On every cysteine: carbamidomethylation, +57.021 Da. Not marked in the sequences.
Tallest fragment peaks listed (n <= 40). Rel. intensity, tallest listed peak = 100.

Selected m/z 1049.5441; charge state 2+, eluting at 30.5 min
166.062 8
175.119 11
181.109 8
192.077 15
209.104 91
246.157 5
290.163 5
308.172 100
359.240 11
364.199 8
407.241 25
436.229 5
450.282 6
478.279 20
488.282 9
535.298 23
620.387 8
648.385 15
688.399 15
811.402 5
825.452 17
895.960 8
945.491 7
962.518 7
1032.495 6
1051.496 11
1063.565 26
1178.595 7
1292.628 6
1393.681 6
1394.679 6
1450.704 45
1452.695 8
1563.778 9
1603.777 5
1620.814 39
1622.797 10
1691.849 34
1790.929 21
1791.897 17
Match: AHVVAGIGTNDTHHSIELAR (confident, 99%)
Modified residues: none | Matched intensity: 86% | Bonds covered: 17 of 19 | Observed mass: 2097.074 Da | Residues the ladder does not order: A1-H2, S15-I16
Fragment matches:
mz,ion
175.119,y(1)
181.109,a(2)
209.104,b(2)
246.157,y(2)
290.163,b(3)-H2O
308.172,b(3)
359.240,y(3)
407.241,b(4)
450.282,a(5)
478.279,b(5)
488.282,y(4)
535.298,b(6)
620.387,a(7)
648.385,b(7)
688.399,y(6)
825.452,y(7)
895.960,y(17)^2
945.491,y(18)^2
962.518,y(8)
1063.565,y(9)
1178.595,y(10)
1292.628,y(11)
1393.681,y(12)
1394.679,y(12) isotope
1450.704,y(13)
1563.778,y(14)
1603.777,y(15)-NH3
1620.814,y(15)
1691.849,y(16)
1790.929,y(17)

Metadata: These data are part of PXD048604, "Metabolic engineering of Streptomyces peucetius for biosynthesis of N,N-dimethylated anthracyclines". The biological material was derived from Streptomyces peucetius subsp. caesius. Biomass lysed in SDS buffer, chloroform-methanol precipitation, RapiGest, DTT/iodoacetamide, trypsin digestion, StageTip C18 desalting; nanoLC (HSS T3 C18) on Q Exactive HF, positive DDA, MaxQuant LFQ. The digesting enzyme was trypsin. Run on Q Exactive HF, fragmented with HCD.